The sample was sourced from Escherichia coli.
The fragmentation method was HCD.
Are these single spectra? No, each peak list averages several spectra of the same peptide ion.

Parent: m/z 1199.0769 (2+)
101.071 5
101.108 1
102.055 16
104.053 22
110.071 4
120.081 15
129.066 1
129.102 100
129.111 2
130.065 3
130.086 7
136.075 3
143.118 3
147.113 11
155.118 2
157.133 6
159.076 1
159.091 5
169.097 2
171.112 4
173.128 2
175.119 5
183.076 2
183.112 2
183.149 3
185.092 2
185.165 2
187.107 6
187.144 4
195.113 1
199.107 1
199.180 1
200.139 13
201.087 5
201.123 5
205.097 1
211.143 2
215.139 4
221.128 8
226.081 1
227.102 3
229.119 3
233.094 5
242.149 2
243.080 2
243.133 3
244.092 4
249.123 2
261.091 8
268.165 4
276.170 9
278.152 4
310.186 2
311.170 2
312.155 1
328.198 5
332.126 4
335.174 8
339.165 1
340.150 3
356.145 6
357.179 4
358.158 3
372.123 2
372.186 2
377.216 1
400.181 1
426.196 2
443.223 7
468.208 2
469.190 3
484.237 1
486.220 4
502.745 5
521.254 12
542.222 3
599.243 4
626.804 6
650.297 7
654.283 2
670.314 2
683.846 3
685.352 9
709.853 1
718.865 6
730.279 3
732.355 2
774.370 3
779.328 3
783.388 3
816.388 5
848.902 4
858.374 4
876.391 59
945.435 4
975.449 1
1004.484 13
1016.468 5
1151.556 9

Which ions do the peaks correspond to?
- y1 +K, 147.113
- y2 +M, 278.152
- y3 +G, 335.174
- y4 +W, 521.254
- y5 +E, 650.297
- y7 +PE, 876.391
- y8 +K, 1004.484
- y9 +F, 1151.556
- y10 2+ +T, 626.804
- y12 2+ +AL, 718.865
- y13 2+ +E, 783.388
- b2 +AK, 200.139
- b3 +Q, 328.198
- b4 +D, 443.223
- b6 +LE, 685.352
- y1-H2O, 129.102
- y1-NH3, 130.086
- y7-H2O, 858.374
- y12-H2O 2+, 709.853
- b2-NH3, 183.112
- b3-H2O, 310.186
- b3-NH3, 311.170
- b4-NH3, 426.196
- internal-EA-H2O, 183.076
- internal-LT-CO, 187.144
- internal-PE-CO, 199.107
- internal-EA, 201.087
- internal-DL-CO, 201.123
- internal-LT, 215.139
- internal-TF-CO, 221.128
- internal-PE, 227.102
- internal-DL, 229.119
- internal-LE, 243.133
- internal-QD, 244.092
- internal-TF, 249.123
- internal-FK, 276.170
- internal-DLE-H2O, 340.150
- internal-PEE, 356.145
- internal-QDL, 357.179
- internal-DLE, 358.158
- internal-KQD, 372.186
- internal-TFK, 377.216
- internal-KPEE, 484.237
- internal-QDLE, 486.220
- internal-PEEW, 542.222
- internal-PEEWG, 599.243
- internal-PEEWGM, 730.279
- imm Q, 101.071
- imm K, 101.108
- imm E, 102.055
- imm M, 104.053
- imm F, 120.081
- imm W, 159.091

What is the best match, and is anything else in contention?
AKQDLEM[+15.9949]EALTFKPEEWGMK - confident, 99%